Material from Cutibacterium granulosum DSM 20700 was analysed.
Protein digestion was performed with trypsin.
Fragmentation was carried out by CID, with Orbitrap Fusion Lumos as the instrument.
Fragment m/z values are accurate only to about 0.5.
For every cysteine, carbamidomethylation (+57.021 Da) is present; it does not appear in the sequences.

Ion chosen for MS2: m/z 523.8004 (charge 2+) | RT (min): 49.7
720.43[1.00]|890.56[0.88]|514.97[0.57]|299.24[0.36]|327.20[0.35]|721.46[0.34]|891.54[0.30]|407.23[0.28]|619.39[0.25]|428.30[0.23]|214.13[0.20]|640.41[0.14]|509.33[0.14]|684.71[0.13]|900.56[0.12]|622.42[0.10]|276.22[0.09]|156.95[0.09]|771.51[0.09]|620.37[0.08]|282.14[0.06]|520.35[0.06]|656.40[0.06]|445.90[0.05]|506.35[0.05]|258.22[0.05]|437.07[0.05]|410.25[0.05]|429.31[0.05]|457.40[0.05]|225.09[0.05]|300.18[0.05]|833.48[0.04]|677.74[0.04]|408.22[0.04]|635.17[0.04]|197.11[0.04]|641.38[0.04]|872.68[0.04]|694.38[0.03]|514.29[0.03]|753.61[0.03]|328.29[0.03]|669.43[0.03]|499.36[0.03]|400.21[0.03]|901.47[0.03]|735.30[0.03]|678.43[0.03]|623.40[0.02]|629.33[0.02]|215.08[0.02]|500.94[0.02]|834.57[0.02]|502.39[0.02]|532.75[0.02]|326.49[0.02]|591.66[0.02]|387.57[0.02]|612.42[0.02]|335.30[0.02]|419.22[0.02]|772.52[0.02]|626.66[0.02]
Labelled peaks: [(276.22, "y2 +EK"), (407.23, "y3 +M"), (520.35, "y4 +L"), (619.39, "y5 +V"), (720.43, "y6 +T"), (833.48, "y7 +L"), (890.56, "y8 +G"), (156.95, "b2 +GV"), (214.13, "b3 +G"), (327.20, "b4 +L"), (428.30, "b5 +T"), (640.41, "b7 +VL"), (771.51, "b8 +M"), (900.56, "b9 +E"), (258.22, "y2-H2O"), (502.39, "y4-H2O"), (410.25, "b5-H2O"), (509.33, "b6-H2O"), (622.42, "b7-H2O"), (299.24, "a4"), (499.36, "a6"), (514.97, "prec-H2O++"), (408.22, "y3 13C"), (429.31, "b5 13C"), (620.37, "y5 13C"), (623.40, "b7-H2O 13C"), (641.38, "b7 13C"), (721.46, "y6 13C"), (772.52, "b8 13C"), (834.57, "y7 13C"), (891.54, "y8 13C"), (901.47, "b9 13C")]
Candidate sequences:
1. GVGLTVLMEK (prob. 99%)
Modified residues: none
Monoisotopic mass: 1045.5842 Da
Precursor error: +2.0 ppm
Explained intensity: 84%
Backbone bonds with an ion: 8 of 9
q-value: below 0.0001
Measured neutral mass: 1045.586 Da
Residues whose order the peaks leave open: G1-V2